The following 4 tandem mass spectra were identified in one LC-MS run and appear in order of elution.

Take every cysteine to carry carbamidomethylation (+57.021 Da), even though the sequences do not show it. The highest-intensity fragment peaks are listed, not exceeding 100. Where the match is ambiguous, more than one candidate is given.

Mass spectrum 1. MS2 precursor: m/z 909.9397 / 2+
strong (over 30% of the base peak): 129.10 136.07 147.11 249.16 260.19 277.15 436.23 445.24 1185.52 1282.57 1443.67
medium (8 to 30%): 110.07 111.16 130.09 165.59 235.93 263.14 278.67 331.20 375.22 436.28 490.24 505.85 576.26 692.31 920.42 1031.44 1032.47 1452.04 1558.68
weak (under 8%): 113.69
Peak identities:
| m/z | ion |
|---|---|
| 110.07 | imm. H |
| 129.10 | y1-H2O |
| 130.09 | y1-NH3 |
| 136.07 | imm. Y |
| 147.11 | y1 |
| 249.16 | a2 |
| 260.19 | y2 |
| 263.14 | int YV |
| 277.15 | b2 |
| 375.22 | y3 |
| 490.24 | y4 |
| 692.31 | y6 |
| 920.42 | y8 |
| 1031.44 | y9-NH3 |
| 1185.52 | y10 |
| 1443.67 | b13 |
| 1558.68 | b14 |
Sequence: IYVASVHQDLSDDDIK with an M+1 precursor, probability 0.90
Modifications: none | Calculated mass: 1816.8843 Da | Bonds covered: 8 of 15

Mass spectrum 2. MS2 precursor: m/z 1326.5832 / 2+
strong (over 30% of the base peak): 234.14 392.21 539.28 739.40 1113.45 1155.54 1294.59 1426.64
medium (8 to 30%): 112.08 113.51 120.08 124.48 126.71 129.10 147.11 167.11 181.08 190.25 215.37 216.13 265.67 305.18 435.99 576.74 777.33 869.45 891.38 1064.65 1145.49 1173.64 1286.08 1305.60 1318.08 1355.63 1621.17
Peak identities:
| m/z | ion |
|---|---|
| 120.08 | imm. F |
| 129.10 | y1-H2O |
| 147.11 | y1 |
| 216.13 | y2-H2O |
| 234.14 | y2 |
| 305.18 | y3 |
| 392.21 | y4 |
| 539.28 | y5 |
| 739.40 | y7 |
| 1113.45 | b11 |
| 1155.54 | y11 |
| 1294.59 | parent-CH4SO^2+ |
| 1318.08 | parent-NH3^2+ |
| 1355.63 | y13 |
| 1426.64 | y14 |
Sequence: AGANM(ox)ENHNSALAAEASEESLFSASK, probability 0.90
Modifications: oxidation on M5 | Calculated mass: 2651.1769 Da | Bonds covered: 10 of 25

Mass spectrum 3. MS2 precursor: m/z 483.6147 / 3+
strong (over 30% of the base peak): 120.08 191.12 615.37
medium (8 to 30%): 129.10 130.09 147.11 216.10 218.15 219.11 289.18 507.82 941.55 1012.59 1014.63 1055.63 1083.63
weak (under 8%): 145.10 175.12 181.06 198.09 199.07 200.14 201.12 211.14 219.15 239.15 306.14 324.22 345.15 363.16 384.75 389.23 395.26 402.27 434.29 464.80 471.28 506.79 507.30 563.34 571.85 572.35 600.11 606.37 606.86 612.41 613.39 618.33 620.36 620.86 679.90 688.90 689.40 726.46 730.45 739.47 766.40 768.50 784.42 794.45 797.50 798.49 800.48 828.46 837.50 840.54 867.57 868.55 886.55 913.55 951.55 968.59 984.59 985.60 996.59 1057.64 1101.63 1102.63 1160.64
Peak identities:
| m/z | ion |
|---|---|
| 120.08 | imm. F |
| 129.10 | y1-H2O |
| 130.09 | y1-NH3 |
| 145.10 | y3^2+ |
| 147.11 | y1 |
| 191.12 | a2 |
| 198.09 | int SQ-H2O |
| 200.14 | y2-H2O |
| 201.12 | y2-NH3 |
| 211.14 | int PL |
| 216.10 | int SQ |
| 218.15 | y2 |
| 219.11 | b2 |
| 289.18 | y3 |
| 306.14 | b3 |
| 324.22 | int PLI |
| 345.15 | int FSQ-H2O |
| 363.16 | int FSQ |
| 384.75 | y7^2+ |
| 395.26 | int PLIA |
| 402.27 | y4 |
| 434.29 | y8^2+ |
| 507.82 | y9^2+ |
| 563.34 | y10-NH3^2+ |
| 571.85 | y10^2+ |
| 572.35 | y10^2+ M+1 |
| 606.37 | y11-H2O^2+ |
| 606.86 | y11-NH3^2+ |
| 612.41 | y6 |
| 615.37 | y11^2+ |
| 679.90 | y12-H2O^2+ |
| 688.90 | y12^2+ |
| 689.40 | y12^2+ M+1 |
| 768.50 | y7 |
| 867.57 | y8 |
| 1014.63 | y9 |
Sequence: AFSQFVRPLIAAK with an M+1 precursor, probability 0.90
Modifications: none | Calculated mass: 1446.8347 Da | Bonds covered: 11 of 12

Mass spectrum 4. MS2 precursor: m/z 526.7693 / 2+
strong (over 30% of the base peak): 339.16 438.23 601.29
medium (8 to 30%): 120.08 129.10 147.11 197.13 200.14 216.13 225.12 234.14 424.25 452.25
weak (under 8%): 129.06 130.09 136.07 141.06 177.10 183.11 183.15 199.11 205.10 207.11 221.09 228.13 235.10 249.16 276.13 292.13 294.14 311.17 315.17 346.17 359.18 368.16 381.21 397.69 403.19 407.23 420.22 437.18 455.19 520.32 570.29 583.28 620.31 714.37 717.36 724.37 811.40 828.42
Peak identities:
| m/z | ion |
|---|---|
| 120.08 | imm. F |
| 129.10 | y1-H2O |
| 130.09 | y1-NH3 |
| 136.07 | imm. Y |
| 147.11 | y1 |
| 177.10 | int GF-CO |
| 197.13 | a2 |
| 200.14 | int LN-CO |
| 205.10 | int GF |
| 207.11 | b2-H2O |
| 216.13 | y2-H2O |
| 221.09 | int YG |
| 225.12 | b2 |
| 228.13 | int LN |
| 234.14 | y2 |
| 235.10 | int FS |
| 292.13 | int GFS |
| 311.17 | a3 |
| 339.16 | b3 |
| 368.16 | int YGF |
| 381.21 | y3 |
| 420.22 | y4-H2O |
| 424.25 | a4 |
| 438.23 | y4 |
| 452.25 | b4 |
| 455.19 | int YGFS |
| 583.28 | y5-H2O |
| 601.29 | y5 |
| 714.37 | y6 |
| 811.40 | y7-NH3 |
| 828.42 | y7 |
Sequence: (pyro)-QLNLYGFSK, probability 0.99
Modifications: cyclisation to pyroglutamate on the N-terminus | Calculated mass: 1051.5338 Da | Bonds covered: 7 of 8

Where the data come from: Derived from Homo sapiens. Digestion enzyme: trypsin. Fragmented using HCD.